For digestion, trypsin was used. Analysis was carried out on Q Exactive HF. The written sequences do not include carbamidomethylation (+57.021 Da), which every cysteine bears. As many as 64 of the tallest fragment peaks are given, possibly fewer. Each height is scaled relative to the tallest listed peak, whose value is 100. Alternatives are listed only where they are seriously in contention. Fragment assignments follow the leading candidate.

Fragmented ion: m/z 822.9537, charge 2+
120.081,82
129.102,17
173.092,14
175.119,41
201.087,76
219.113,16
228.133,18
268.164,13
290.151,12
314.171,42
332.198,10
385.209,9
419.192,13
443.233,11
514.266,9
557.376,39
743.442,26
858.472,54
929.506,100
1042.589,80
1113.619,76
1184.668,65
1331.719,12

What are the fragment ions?
mz,ion
175.119,y1
557.376,y5
743.442,y7
858.472,y8
929.506,y9
1042.589,y10
1113.619,y11
1184.668,y12
1331.719,y13
201.087,b2
314.171,b3
443.233,b4-H2O
514.266,b5-H2O
173.092,a2
219.113,int. FA
290.151,int. FAA
332.198,int. ALF
120.081,imm F

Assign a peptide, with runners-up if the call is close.
EALFAALADADAVLVR (firm, 99%)

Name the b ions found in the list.
b2 and b3.